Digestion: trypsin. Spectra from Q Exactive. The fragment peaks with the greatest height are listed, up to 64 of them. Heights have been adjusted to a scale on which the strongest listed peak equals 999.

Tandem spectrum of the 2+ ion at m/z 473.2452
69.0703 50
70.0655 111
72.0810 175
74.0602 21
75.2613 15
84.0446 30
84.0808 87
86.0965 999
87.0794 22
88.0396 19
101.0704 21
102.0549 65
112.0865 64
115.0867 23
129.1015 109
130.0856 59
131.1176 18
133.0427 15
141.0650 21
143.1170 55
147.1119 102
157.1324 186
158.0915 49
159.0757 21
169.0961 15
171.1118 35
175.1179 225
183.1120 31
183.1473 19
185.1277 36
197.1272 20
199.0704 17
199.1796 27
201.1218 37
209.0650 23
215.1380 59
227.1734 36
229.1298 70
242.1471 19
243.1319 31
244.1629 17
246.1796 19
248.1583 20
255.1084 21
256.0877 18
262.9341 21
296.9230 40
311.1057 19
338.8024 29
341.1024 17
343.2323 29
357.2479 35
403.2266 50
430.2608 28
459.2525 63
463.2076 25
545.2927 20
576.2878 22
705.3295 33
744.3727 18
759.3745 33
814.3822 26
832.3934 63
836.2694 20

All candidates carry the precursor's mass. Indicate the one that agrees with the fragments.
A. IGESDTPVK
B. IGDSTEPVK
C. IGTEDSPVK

IGTEDSPVK, choice C.

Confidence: secure
Marked peaks:
| m/z | ion |
|---|---|
| 70.0655 | P immonium |
| 72.0810 | V immonium |
| 74.0602 | T immonium |
| 84.0446 | E-H2O immonium |
| 84.0808 | K-NH3 immonium |
| 86.0965 | L/I immonium |
| 88.0396 | D immonium |
| 102.0549 | E immonium |
| 129.1015 | y1-H2O |
| 130.0856 | y1-NH3 |
| 141.0650 | GT-H2O internal |
| 143.1170 | a2 |
| 147.1119 | y1 |
| 159.0757 | GT internal |
| 171.1118 | b2 |
| 197.1272 | PV internal |
| 244.1629 | a3 |
| 246.1796 | y2 |
| 343.2323 | y3 |
| 430.2608 | y4 |
| 545.2927 | y5 |
| 814.3822 | y8-H2O |
| 832.3934 | y8 |